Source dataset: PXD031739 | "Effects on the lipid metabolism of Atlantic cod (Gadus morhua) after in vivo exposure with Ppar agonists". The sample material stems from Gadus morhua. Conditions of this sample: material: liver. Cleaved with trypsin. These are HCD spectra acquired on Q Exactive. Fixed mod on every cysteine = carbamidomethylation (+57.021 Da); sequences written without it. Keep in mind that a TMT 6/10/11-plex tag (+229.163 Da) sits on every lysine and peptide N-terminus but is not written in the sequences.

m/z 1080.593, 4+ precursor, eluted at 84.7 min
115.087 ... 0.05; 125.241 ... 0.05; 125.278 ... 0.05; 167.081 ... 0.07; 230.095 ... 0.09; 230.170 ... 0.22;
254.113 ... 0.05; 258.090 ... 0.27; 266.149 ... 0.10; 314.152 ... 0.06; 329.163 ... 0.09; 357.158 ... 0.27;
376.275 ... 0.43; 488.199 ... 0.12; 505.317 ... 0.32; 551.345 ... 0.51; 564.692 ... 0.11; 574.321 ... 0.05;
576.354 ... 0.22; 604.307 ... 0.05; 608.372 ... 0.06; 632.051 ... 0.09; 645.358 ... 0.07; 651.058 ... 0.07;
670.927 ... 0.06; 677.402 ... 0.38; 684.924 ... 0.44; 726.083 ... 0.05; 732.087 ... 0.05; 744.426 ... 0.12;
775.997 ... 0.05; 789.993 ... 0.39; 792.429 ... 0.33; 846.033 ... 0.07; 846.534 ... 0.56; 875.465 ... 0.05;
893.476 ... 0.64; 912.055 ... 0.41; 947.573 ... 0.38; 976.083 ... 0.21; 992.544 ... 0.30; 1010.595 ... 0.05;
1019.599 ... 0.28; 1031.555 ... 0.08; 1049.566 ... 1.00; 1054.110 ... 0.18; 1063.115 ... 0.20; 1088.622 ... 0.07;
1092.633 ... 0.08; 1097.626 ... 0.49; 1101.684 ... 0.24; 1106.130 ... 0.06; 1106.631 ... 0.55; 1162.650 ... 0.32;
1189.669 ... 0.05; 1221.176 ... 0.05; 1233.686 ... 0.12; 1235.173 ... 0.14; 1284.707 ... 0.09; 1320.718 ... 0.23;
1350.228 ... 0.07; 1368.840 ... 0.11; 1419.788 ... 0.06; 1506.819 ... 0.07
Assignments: y_1 = 376.275; y_2 = 505.317; y_3 = 576.354; y_4 = 677.402; y_5 = 792.429; y_6 = 893.476; y_7 = 992.544; y_8 = 1049.566; y_9 = 1162.650; y_10 = 1233.686; y_11 = 1320.718; y_12 = 1419.788; y_13 = 1506.819; b_3 = 574.321; b_4 = 645.358; b_5 = 744.426; b_6 = 1101.684; b_6++ = 551.345; b_9 = 1368.840; b_9++ = 684.924; b_11++ = 789.993; b_12++ = 846.534; b_13++ = 912.055; b_14++ = 947.573; b_15++ = 976.083; b_16++ = 1019.599; b_17++ = 1063.115; b_18++ = 1106.631; b_20++ = 1235.173; b_21++ = 1284.707; b_22++ = 1350.228; y_6-H2O = 875.465; y_8-H2O = 1031.555; b_16-H2O++ = 1010.595; b_17-H2O++ = 1054.110; b_18-H2O++ = 1097.626; int(PC-CO) = 230.095; int(PC) = 258.090; int(PCV) = 357.158; int(PCVM) = 488.199; cleaved tag = 230.170
What it could be:
  MNVAVKPGLPILMAGSSSPCVMLSVSAIGVTDTAEK selected as M+1, 99%
Modified residues: only the fixed ones
Theoretical neutral mass: 4317.3429 Da
Cleavages seen: 29 of 35
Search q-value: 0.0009
Observed mass: 4318.343 Da (M+1 peak)